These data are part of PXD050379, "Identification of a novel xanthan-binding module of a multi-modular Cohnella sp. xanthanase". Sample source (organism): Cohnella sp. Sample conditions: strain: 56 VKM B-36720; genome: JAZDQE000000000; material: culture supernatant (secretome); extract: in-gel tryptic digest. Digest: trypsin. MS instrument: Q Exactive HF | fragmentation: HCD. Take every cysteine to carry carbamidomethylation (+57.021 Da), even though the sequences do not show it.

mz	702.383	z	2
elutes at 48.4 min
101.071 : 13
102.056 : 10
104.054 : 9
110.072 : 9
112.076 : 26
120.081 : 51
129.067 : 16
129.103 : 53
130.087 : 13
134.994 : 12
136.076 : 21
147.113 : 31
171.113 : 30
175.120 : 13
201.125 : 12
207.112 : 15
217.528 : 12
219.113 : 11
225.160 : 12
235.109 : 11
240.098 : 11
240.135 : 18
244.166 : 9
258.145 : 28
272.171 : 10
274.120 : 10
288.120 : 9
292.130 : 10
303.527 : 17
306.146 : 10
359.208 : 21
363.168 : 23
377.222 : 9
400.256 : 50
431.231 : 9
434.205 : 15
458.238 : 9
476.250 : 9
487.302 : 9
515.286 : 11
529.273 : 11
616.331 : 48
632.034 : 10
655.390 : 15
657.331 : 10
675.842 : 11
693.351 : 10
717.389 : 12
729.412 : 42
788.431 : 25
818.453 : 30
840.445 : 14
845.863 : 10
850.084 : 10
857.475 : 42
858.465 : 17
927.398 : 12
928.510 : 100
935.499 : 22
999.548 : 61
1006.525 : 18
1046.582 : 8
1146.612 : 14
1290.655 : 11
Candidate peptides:
#1 LGSFAAQITDGPVK, 0.99
PTMs: none
Formula: C63H102N16O20
Monoisotopic mass: 1402.7456 Da
Share of listed intensity explained: 62%
Cleavages seen: 10 of 13
Source protein: D-3-phosphoglycerate dehydrogenase (serA, A0ABT6TF53)
Location: 336-349
Neutral mass: 1402.751 Da
Residues the ladder does not order: L1-G2, G11-V13
Marked peaks: 928.510 [y9] | 999.548 [y10] | 129.103 [y1-H2O] | 120.081 [Imm-F] | 400.256 [y4] | 616.331 [y6] | 857.475 [y8] | 729.412 [y7] | 147.113 [y1] | 171.113 [b2] | 258.145 [b3] | 788.431 [b8] | 363.168 [int GSFA] | 240.135 [b3-H2O] | 207.112 [int SF-CO] | 1146.612 [y11] | 840.445 [y8-NH3] | 130.087 [y1-NH3] | 101.071 [Imm-Q] | 219.113 [int FA] | 529.273 [b6-H2O] | 515.286 [y5] | 235.109 [int SF] | 657.331 [b7-H2O] | 274.120 [int GSF-H2O] | 292.130 [int GSF] | 306.146 [int SFA] | 458.238 [b5-H2O] | 476.250 [b5]